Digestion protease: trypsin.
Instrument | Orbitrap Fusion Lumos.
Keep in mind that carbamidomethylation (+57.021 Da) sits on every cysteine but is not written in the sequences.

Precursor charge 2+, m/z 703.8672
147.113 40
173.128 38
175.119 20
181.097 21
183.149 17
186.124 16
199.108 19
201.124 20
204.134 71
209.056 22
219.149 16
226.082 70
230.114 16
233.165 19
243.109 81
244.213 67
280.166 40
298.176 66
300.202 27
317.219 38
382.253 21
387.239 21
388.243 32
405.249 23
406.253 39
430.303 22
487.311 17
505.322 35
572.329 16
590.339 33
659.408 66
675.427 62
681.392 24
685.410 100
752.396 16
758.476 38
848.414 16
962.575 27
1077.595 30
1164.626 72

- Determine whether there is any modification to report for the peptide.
  None.

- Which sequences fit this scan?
  #1 NQSDGFVTQLIGK, very strong, 99%

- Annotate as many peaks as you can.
  147.113 y1, 204.134 y2, 317.219 y3, 430.303 y4, 659.408 y6, 758.476 y7, 962.575 y9, 1077.595 y10, 1164.626 y11, 243.109 b2, 186.124 y2-H2O, 226.082 b2-NH3

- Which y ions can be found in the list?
  y1, y2, y3, y4, y6, y7, y9, y10 and y11.

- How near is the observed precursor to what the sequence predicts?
  Theory gives m/z 703.8673; the error is then -0.2 ppm.

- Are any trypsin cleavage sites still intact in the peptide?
  Zero.